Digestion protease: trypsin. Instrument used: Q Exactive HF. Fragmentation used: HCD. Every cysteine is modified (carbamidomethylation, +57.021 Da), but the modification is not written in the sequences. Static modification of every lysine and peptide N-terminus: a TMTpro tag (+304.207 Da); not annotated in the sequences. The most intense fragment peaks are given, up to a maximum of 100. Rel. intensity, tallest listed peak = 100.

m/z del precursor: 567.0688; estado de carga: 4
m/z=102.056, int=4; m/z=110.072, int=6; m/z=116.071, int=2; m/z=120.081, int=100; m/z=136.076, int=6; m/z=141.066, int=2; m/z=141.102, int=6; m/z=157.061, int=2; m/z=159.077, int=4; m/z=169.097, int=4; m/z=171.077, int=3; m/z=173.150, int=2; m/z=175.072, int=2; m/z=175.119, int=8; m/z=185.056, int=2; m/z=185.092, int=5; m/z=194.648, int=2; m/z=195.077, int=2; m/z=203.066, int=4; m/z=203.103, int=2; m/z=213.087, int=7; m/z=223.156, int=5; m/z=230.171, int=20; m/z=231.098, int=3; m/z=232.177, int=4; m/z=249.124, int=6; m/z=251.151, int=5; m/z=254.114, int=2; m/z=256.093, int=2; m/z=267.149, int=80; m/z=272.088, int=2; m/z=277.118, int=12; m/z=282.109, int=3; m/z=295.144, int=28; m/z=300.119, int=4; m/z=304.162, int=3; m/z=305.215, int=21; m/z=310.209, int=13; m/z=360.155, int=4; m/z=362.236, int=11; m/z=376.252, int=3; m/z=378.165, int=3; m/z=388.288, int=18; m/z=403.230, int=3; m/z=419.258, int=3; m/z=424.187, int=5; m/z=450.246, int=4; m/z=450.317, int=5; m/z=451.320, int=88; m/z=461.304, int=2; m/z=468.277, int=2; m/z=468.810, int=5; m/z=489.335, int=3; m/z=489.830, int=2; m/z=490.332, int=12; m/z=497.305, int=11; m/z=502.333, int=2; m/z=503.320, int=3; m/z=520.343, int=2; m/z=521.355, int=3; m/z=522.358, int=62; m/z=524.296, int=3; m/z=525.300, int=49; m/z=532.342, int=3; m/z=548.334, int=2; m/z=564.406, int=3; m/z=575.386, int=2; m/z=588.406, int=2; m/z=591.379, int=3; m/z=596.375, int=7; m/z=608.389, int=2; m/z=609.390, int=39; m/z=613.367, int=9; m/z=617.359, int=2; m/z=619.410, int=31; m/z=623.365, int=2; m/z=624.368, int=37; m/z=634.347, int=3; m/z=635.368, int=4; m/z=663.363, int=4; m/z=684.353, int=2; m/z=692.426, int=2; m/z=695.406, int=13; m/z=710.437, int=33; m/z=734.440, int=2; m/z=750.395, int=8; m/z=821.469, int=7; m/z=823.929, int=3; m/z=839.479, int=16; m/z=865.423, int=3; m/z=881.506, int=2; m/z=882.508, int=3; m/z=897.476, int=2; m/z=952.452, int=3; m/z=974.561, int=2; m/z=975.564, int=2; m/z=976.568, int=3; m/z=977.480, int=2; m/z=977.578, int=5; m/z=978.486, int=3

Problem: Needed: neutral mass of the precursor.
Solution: With 1.00728 as the proton mass, (m/z − 1.00728) × 4 = 2264.246 Da.

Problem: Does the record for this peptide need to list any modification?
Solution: Yes - deamidation on N6.

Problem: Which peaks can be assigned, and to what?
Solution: 136.076: immonium Y, 305.215: intact tag, 310.209: y3++, 362.236: b1, 451.320: y1, 497.305: a2, 522.358: y2, 524.296: y9+++, 525.300: b2, 596.375: a3, 617.359: internal-N(deam)SK-H2O, 619.410: y3, 624.368: b3, 635.368: internal-N(deam)SK, 663.363: internal-KDD, 695.406: b4, 734.440: y4, 750.395: internal-N(deam)SKD, 823.929: b10++

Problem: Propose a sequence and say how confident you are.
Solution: GYVASN(deam)SKDDPAK, 95%

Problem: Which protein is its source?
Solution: Elongation factor 1-alpha 1 (A1, P0DH99), residues 311 to 323 (other genes whose proteins hold it: 6).